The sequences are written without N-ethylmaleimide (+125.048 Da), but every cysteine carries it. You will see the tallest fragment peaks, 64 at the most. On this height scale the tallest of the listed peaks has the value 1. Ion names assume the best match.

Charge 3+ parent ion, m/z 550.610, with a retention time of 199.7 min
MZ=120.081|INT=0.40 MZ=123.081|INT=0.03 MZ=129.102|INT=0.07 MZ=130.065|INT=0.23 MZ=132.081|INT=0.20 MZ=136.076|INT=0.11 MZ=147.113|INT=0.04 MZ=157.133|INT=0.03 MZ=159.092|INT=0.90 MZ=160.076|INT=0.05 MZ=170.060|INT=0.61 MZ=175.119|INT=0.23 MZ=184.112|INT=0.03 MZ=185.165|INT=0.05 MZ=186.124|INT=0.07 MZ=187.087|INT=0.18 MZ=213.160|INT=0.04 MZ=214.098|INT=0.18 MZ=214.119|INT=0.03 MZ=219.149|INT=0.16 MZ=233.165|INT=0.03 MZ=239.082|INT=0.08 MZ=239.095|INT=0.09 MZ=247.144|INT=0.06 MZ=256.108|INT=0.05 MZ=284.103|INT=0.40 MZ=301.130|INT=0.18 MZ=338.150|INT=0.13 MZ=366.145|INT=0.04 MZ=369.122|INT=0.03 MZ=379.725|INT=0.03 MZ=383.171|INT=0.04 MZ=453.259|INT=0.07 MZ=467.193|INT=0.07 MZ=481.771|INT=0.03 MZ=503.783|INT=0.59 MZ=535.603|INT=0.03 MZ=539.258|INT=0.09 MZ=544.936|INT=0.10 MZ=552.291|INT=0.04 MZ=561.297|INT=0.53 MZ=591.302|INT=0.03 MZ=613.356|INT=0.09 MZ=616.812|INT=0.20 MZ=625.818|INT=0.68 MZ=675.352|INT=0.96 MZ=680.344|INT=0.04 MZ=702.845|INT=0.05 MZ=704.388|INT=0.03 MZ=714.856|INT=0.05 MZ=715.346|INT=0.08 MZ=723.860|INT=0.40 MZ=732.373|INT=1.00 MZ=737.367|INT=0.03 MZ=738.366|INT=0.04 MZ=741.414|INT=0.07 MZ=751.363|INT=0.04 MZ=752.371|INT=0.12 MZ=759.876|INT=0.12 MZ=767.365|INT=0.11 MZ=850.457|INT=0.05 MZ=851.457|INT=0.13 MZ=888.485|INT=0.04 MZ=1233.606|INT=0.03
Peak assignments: 120.081 imm. F; 159.092 imm. W; 175.119 y1; 186.124 internal NV-28; 214.119 internal NV; 284.103 b2-17; 301.130 b2; 379.725 y5^2; 383.171 b3-17; 453.259 y6^2; 503.783 y7^2; 544.936 prec-17^3; 552.291 y8-18^2; 561.297 y8^2; 613.356 y4-17; 616.812 y9-18^2; 625.818 y9^2; 675.352 y10^2; 723.860 y11-17^2; 732.373 y11^2; 741.414 y5-17; 888.485 y6-17; 1233.606 y9-17
Top hit: WNVEDTFQWLRR
Assignment confidence: 99%
Elemental formula: C76H108N22O20; Calculated mass: 1648.8110 Da; Matched intensity: 66%; Bonds covered: 8 of 11; From protein: SD08128p (Pcif1, Q960B9); Precursor neutral mass: 1648.808 Da

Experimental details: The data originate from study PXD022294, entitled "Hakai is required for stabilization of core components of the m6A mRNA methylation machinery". Taxon: Drosophila melanogaster. Sample conditions: strain: S2R+; material: cells; genotype: control knockdown (lacZ dsRNA). Proteins were digested with trypsin. Tandem mass spectra were obtained on Q Exactive Plus by means of HCD fragmentation.